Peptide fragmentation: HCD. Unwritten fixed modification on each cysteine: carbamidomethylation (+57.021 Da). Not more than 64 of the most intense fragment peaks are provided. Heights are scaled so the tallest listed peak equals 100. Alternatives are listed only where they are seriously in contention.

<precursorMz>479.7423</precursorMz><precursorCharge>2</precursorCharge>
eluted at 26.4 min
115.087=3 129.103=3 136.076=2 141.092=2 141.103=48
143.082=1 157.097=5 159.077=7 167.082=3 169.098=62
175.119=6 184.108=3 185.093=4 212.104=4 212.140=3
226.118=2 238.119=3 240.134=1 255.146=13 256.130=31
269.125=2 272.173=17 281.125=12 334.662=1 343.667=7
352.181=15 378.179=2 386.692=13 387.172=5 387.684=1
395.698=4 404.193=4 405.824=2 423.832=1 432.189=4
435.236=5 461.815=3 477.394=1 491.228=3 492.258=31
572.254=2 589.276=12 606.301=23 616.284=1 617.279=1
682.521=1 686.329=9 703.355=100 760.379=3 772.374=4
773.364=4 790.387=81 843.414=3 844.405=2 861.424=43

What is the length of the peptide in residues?
Its length is 9 residues.

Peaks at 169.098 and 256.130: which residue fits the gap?
Taking the difference yields 87.032, in agreement with serine (S), residue mass 87.032.

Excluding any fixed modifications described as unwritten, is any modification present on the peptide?
None to report.

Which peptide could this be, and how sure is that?
PASPNGYPR
Confidence: 99%

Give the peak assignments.
175.12: y1, 272.17: y2, 435.24: y3, 492.26: y4, 606.30: y5, 703.36: y6, 352.18: y6^2+, 790.39: y7, 395.70: y7^2+, 861.42: y8, 169.10: b2, 256.13: b3, 255.15: y2-NH3, 589.28: y5-NH3, 686.33: y6-NH3, 343.67: y6-NH3^2+, 772.37: y7-H2O, 773.36: y7-NH3, 386.69: y7-H2O^2+, 843.41: y8-H2O, 844.41: y8-NH3, 238.12: b3-H2O, 141.10: a2, 157.10: int. SP-CO, 159.08: int. AS, 167.08: int. SP-H2O, 184.11: int. PN-CO, 185.09: int. SP, 212.10: int. PN, 269.13: int. PNG, 432.19: int. PNGY, 136.08: Y immonium

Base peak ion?
Peak m/z 703.355 -> y6: the last 6 residues (PNGYPR), charge 1+.

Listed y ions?
y1, y2, y3, y4, y5, y6, y7 and y8.

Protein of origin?
Bone morphogenetic protein 5 (BMP5, P22003), residues 117 to 125.